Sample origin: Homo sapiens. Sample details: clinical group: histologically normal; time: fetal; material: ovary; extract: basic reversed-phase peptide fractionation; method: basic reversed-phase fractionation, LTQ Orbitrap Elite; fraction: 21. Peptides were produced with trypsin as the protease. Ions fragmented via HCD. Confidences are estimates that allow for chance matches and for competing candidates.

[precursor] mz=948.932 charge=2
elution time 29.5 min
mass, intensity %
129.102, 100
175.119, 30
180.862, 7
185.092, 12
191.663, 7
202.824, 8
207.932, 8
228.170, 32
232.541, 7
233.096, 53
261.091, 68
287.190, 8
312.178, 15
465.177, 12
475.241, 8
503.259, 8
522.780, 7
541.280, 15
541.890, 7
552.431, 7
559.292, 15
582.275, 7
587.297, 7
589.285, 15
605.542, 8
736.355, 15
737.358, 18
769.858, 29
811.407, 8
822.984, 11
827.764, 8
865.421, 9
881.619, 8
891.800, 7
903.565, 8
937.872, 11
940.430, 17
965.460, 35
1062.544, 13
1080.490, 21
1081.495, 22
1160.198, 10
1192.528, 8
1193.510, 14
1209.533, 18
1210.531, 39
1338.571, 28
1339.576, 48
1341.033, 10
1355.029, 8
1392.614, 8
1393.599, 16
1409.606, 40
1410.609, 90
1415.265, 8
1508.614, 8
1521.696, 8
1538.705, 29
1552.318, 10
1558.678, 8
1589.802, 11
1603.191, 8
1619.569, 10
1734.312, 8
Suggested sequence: EMVKAEEDTQFNYHR
Assignment confidence: 0.99
Elemental formula: C81H121N23O28S
Cleavages seen: 11 of 14
From protein: Structural maintenance of chromosomes protein 1A (SMC1A, Q14683)
Protein positions: 174-188
Species: Homo sapiens
Residues whose order the peaks leave open: E1-M2, V3-K4, T9-Q10
Peaks accounted for:
261.091	b2
233.096	a2
1409.606	y11
965.460	y7
175.119	y1
1338.571	y10
1081.495	y8 13C
1080.490	y8
1209.533	y9
541.280	b5-18
312.178	y2
589.285	y4
559.292	b5
736.355	y5
475.241	y3